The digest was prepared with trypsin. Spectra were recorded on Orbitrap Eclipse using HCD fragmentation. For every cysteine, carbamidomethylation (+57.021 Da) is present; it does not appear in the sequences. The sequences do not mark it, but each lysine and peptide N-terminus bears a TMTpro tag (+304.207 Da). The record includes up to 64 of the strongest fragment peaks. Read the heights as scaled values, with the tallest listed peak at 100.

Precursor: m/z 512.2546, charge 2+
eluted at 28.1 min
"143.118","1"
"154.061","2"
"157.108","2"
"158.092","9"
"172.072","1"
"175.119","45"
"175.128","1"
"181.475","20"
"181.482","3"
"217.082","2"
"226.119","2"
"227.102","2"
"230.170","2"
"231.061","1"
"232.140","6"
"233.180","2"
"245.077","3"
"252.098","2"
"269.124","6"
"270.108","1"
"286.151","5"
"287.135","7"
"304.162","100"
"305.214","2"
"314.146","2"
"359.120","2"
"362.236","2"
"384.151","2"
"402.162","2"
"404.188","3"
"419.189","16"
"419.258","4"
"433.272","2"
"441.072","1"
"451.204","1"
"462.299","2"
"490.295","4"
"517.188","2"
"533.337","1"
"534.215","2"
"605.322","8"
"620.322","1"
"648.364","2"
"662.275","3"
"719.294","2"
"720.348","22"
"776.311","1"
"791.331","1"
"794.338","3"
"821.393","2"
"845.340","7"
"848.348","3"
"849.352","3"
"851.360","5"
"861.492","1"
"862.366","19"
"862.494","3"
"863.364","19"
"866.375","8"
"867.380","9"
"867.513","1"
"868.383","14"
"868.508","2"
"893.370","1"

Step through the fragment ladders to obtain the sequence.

The precursor at m/z 512.2546, charge 2+, has a neutral mass of 1022.495 Da.

From a start of water plus a proton (19.018), the y ions read from the C-terminal end:
y1 175.119: +156.101 = R
y2 304.162: +129.043 = E
y3 419.189: +115.027 = D
y4 534.215: +115.026 = D
y? 662.275: +128.060 = tentatively Q, or A + G, order unknown
What remains between the final y ion and the whole peptide (MH+)? 361.23 = G with the terminal +304.21

In the b series, reading runs from the N-terminus and begins at a proton (1.007):
b1 362.236: +361.229 = G with the terminal +304.21
b2 419.258: +57.022 = G
b3 490.295: +71.037 = A
b4 605.322: +115.027 = D
b5 720.348: +115.026 = D
Remaining mass between the last b ion and MH+ - H2O: 285.14 = tentatively E + R, or V + W, order unknown

Match = GGADDER, mass (calc.) = 1022.495 Da.

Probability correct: 0.99
Explained peaks:
mz,ion
157.108,y1-H2O
158.092,y1-NH3
175.119,y1
217.082,int(DE-CO)
231.061,int(DD)
245.077,int(DE)
286.151,y2-H2O
287.135,y2-NH3
304.162,y2
305.214,tag ion
359.120,int(GADD)
362.236,b1
402.162,y3-NH3
419.189,y3
419.258,b2
462.299,a3
490.295,b3
517.188,y4-NH3
534.215,y4
605.322,b4
662.275,y6
720.348,b5